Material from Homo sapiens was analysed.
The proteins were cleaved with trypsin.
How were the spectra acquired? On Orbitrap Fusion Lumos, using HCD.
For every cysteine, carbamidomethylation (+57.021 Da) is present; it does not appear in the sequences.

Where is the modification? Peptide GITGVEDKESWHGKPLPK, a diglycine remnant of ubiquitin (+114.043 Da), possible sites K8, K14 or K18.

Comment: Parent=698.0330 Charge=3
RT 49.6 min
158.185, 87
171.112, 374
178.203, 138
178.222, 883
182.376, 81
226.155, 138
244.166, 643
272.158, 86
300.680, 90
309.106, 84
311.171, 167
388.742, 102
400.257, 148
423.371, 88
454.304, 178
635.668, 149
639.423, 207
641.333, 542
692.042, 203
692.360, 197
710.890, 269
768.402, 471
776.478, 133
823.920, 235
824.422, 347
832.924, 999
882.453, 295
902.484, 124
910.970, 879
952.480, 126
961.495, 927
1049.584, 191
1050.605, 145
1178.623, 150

When tested against y_6 at 639.423, y_9 at 1049.584 and y_10 at 1178.623, the placement at K8 holds and the placement at K14 does not. What is seen for y_4 at 454.304, y_6 at 639.423 and y_9 at 1049.584 fits K8 and does not fit K18. The answer is K8, corresponding to GITGVEDK(+114.04)ESWHGKPLPK.

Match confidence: very high
Fragment annotation: b_2 (171.11), y_2-H2O (226.16), y_2 (244.17), b_3 (272.16), b_4-H2O (311.17), y_7++ (388.74), y_4 (454.30), y_6 (639.42), y_16+++ (641.33), p-NH3+++ (692.36), y_11++ (710.89), y_12++ (768.40), y_7 (776.48), y_13-H2O++ (823.92), y_13-NH3++ (824.42), y_13++ (832.92), y_14++ (882.45), y_15++ (910.97), y_16-H2O++ (952.48), y_16++ (961.50), y_9 (1049.58), y_10 (1178.62)